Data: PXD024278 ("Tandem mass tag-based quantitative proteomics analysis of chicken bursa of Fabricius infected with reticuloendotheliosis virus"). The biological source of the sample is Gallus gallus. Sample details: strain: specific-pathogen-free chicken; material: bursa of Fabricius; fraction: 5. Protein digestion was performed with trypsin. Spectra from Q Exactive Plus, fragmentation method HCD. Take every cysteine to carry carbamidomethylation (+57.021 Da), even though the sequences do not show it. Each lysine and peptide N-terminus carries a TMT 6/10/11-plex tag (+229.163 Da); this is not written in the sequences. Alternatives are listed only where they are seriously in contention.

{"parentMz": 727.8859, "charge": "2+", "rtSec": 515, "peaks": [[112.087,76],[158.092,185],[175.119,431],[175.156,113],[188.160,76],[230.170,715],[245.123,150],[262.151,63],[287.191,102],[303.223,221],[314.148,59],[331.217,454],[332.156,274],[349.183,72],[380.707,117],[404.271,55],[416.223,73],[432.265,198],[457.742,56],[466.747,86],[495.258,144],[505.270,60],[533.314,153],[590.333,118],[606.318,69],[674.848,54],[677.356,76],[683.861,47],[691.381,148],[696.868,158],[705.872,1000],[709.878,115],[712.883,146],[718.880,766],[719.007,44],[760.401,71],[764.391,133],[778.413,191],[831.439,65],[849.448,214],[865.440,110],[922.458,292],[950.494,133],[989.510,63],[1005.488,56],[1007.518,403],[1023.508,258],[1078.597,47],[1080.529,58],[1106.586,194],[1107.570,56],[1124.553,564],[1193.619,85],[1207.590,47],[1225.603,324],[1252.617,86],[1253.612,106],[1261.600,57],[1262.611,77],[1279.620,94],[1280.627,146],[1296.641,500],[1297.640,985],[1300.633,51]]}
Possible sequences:
#1 TTTGTSATGVSSR - 99%
Mods: only the fixed ones | Molecular formula: C55[13C]4H104N17[15N]O24 | Monoisotopic mass: 1453.7575 Da | Precursor error: -0.2 ppm | Share of listed intensity explained: 59% | Backbone bonds with an ion: 12 of 12 | Observed mass: 1453.757 Da
Assignments: 112.087 (imm(R-NH3)), 158.092 (y1-NH3), 175.119 (y1), 230.170 (tag ion), 245.123 (y2-NH3), 262.151 (y2), 303.223 (a1), 331.217 (b1), 332.156 (y3-NH3), 349.183 (y3), 404.271 (a2), 432.265 (b2), 505.270 (y5), 533.314 (b3), 590.333 (b4), 606.318 (y6), 677.356 (y7), 691.381 (b5), 718.880 (prec-H2O++), 760.401 (b6-H2O), 764.391 (y8), 778.413 (b6), 831.439 (b7-H2O), 849.448 (b7), 865.440 (y9), 922.458 (y10), 950.494 (b8), 989.510 (b9-H2O), 1005.488 (y11-H2O), 1007.518 (b9), 1023.508 (y11), 1078.597 (a10), 1106.586 (b10), 1124.553 (y12), 1193.619 (b11)